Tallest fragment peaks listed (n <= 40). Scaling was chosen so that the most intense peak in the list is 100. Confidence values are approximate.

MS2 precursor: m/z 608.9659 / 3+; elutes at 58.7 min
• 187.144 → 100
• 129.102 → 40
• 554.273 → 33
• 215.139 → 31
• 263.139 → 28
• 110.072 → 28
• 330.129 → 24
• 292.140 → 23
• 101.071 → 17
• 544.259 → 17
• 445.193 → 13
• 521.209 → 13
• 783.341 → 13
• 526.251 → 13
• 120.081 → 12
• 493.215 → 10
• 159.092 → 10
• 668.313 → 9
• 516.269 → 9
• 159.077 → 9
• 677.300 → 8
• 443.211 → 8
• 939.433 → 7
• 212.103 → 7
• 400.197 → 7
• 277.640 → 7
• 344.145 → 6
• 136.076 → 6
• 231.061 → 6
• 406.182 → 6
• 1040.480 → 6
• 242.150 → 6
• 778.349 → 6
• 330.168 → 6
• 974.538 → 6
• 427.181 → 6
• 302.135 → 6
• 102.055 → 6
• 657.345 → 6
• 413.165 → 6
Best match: TLDDVIQTGVDNPGHPF
Chance of being right: 99%
Mods: none | Calculated monoisotopic mass: 1823.8690 Da | Precursor error: +3.8 ppm | Matched intensity: 80% | Backbone bonds with an ion: 12 of 16 | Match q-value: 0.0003 | Protein match: creatine kinase (C7ASM1) | Residues: 52-68 | Observed mass: 1823.876 Da | Order not shown by the fragments: T1-L2, G9-V10, P13-G14, P16-F17
Ions assigned: Imm-Q at 101.07, Imm-H at 110.07, Imm-F at 120.08, int(TG) at 159.08, a2 at 187.14, int(NP) at 212.10, b2 at 215.14, int(DD) at 231.06, int(IQ) at 242.15, y2 at 263.14, y5++ at 277.64, int(PGH) at 292.14, int(DDV) at 330.13, b3 at 330.17, int(LDD) at 344.15, y3 at 400.20, int(NPGH) at 406.18, b4-H2O at 427.18, int(LDDV) at 443.21, b4 at 445.19, a5 at 516.27, b5-H2O at 526.25, b5 at 544.26, y5 at 554.27, b6 at 657.35, y6 at 668.31, y7 at 783.34, y9 at 939.43, y10 at 1040.48

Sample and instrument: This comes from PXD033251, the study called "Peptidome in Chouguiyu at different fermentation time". The sample originates from Siniperca chuatsi. Recorded for this sample: material: fermented fish (Chouguiyu); treatment: spontaneous fermentation; time: 8 days fermentation; extract: peptide extract (0.01 M HCl, ethanol deproteinised). The peptides under study were measured in the absence of a protease digestion step. Fragmentation was carried out by HCD, with Q Exactive HF as the instrument.